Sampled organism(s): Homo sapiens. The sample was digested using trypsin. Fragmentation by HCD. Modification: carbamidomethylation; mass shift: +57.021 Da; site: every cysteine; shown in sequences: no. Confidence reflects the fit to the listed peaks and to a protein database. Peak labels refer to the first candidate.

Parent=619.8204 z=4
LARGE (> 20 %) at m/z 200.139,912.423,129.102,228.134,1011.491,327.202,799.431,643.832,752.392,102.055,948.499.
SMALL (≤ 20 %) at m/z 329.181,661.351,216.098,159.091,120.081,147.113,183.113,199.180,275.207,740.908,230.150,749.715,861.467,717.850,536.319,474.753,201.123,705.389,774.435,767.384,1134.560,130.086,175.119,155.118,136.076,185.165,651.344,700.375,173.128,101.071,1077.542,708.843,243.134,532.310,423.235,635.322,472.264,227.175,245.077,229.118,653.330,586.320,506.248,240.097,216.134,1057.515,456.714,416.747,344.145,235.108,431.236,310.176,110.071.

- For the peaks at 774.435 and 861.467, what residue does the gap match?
  Spacing 87.032 -> serine (S), residue mass 87.032.

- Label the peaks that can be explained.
  147.113: y1, 275.207: y2, 532.310: y4, 661.351: y5, 774.435: y6, 861.467: y7, 431.236: y7++, 948.499: y8, 474.753: y8++, 1077.542: y9, 653.330: y11++, 717.850: y12++, 767.384: y13++, 749.715: y19+++, 230.150: b2, 472.264: b8++, 586.320: b10++, 643.832: b11++, 700.375: b12++, 129.102: y1-H2O, 130.086: y1-NH3, 708.843: y12-H2O++, 635.322: b11-NH3++, 344.145: int(VED), 101.071: Imm-Q, 102.055: Imm-E

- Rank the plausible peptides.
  {"TKSKLEQQVEDLESSLEQEKK": 0.90}

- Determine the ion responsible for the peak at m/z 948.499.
  The annotation at m/z 948.499 is y8, which stands for the last 8 residues (SSLEQEKK), charge 1+.

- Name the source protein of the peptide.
  Myosin-3 (MYH3, P11055), residues 1024 to 1044.